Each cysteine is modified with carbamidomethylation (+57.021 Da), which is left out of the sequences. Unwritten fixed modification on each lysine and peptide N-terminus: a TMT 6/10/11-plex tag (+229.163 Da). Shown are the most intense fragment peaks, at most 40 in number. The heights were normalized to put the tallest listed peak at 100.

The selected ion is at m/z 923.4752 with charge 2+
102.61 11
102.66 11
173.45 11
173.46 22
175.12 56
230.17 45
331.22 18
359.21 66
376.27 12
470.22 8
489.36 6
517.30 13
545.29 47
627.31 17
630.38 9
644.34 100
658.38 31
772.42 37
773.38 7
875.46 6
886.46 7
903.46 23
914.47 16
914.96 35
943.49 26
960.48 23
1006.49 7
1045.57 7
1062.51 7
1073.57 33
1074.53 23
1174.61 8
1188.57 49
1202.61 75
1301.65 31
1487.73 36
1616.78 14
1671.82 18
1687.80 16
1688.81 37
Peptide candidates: {"EWINMGLEPGSLDR": "confident, 99%"}
Error: +3.5 ppm | Share of listed intensity explained: 85% | Protein match: Dynein axonemal heavy chain 1 (DNAH1, Q9P2D7) | Protein positions: 260-273 | Neutral mass: 1844.936 Da | Order not shown by the fragments: P9-D13
Assignments: y_1 at 175.12, intact tag at 230.17, a_1 at 331.22, b_1 at 359.21, internal PGSLD at 470.22, a_2 at 517.30, b_2 at 545.29, y_6-NH3 at 627.31, a_3 at 630.38, y_6 at 644.34, b_3 at 658.38, b_4 at 772.42, y_7 at 773.38, a_5 at 875.46, y_8 at 886.46, b_5 at 903.46, prec-H2O++ at 914.47, prec-NH3++ at 914.96, y_9 at 943.49, b_6 at 960.48, a_7 at 1045.57, b_7 at 1073.57, y_10 at 1074.53, a_8 at 1174.61, y_11 at 1188.57, b_8 at 1202.61, y_12 at 1301.65, y_13 at 1487.73, b_13 at 1671.82

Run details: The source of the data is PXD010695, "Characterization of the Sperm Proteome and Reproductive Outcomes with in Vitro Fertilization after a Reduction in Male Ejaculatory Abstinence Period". Sample: Homo sapiens. The sample: material: sperm from semen; clinical group: normal. Proteolysis was carried out with trypsin. Instrument: Orbitrap Fusion, HCD.